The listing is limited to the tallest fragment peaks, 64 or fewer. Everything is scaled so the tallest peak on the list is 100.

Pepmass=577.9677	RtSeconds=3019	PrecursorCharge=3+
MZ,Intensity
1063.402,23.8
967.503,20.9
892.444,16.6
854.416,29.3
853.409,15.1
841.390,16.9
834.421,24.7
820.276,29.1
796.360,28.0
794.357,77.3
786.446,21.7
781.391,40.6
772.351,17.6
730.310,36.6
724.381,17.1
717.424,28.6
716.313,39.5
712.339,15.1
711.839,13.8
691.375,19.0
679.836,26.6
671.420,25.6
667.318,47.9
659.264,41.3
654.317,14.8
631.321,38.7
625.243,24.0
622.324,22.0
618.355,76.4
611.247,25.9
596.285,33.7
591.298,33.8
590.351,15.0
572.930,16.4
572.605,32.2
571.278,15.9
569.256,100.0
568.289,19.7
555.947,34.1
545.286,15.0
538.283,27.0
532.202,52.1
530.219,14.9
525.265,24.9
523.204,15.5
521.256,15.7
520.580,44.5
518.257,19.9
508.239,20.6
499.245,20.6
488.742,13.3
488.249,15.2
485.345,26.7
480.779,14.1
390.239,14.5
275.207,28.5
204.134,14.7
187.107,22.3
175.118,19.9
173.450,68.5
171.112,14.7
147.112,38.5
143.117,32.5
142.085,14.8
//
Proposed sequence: AVNK[+58.0055]GEDDKVSTALAR (confidence 0.75); or anything else (confidence 0.25)
Precursor neutral mass: 1730.881 Da
Peaks accounted for: 143.117 = a2, 171.112 = b2, 175.118 = y1, 480.779 = y9²⁺, 508.239 = b9²⁺, 538.283 = y10²⁺, 618.355 = y6, 622.324 = y12-H2O²⁺, 631.321 = y12²⁺, 717.424 = y7, 724.381 = y13²⁺, 772.351 = b7, 781.391 = y14²⁺

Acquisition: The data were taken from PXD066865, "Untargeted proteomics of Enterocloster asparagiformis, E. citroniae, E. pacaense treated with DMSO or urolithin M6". Sample conditions: material: cell lysate; treatment: vehicle (DMSO); time: 4 h. Enzyme used for proteolysis: trypsin. The experiment used Orbitrap Fusion as its mass spectrometer.